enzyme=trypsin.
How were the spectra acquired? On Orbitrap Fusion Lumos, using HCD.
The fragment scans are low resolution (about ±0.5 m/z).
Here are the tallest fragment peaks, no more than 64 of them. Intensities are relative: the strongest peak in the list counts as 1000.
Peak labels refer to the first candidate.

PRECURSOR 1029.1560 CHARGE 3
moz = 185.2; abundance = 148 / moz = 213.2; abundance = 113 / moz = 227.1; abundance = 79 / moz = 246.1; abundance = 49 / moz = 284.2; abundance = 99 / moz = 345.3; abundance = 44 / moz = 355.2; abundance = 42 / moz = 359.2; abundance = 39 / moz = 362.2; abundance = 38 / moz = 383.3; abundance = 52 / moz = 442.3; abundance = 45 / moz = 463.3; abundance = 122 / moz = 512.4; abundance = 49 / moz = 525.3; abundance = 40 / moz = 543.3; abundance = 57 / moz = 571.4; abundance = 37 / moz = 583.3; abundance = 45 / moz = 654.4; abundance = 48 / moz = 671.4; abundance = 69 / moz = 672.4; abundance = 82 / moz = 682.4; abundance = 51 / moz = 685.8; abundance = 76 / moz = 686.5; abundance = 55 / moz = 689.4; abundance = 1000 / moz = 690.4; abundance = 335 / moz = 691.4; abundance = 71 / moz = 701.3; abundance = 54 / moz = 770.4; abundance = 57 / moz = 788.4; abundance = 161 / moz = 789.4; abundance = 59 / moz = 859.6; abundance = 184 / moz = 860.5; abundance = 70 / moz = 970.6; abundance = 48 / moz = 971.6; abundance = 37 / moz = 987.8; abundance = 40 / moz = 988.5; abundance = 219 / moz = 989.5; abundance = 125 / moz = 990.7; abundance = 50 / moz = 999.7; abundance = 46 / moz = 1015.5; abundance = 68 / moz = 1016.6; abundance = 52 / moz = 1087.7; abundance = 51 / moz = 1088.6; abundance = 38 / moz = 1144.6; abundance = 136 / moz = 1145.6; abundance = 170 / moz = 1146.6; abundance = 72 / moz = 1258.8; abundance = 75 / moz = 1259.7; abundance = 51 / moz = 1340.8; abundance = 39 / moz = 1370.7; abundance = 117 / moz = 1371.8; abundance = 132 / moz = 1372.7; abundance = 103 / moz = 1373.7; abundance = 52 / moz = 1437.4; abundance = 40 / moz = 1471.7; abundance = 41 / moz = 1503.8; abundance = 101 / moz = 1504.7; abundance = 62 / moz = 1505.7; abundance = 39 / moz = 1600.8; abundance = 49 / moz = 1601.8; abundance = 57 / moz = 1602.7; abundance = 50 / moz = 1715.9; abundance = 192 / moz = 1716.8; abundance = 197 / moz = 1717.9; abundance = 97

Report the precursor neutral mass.
3084.446 Da. Working: subtract the proton mass 1.00728 from the m/z, then multiply by 3.

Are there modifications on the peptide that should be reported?
No modification to report.

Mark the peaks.
362.2: y3 +NTK
463.3: y4 +T
689.4: y6 +PE
788.4: y7 +V
859.6: y8 +A
988.5: y9 +E
1087.7: y10 +V
1144.6: y11 +G
1370.7: y13 +PE
685.8: y13²⁺
1371.8: y25²⁺
1437.4: y26²⁺ +M
213.2: b2 +LV
571.4: b5 +MNL
1015.5: b9
1340.8: b12 +PVE
1471.7: b13 +M
1600.8: b14 +E
1715.9: b15 +D
672.4: y6-NH3
770.4: y7-H2O
970.6: y9-H2O
185.2: a2
690.4: y6 13C
789.4: y7 13C
989.5: y9 13C
1016.6: b9 13C
1088.6: y10 13C
1601.8: b14 13C
1716.8: b15 13C

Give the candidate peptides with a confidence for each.
LVMNLGYSHPVEMEDPEGVEAVPETNTK
ID confidence: secure, 99%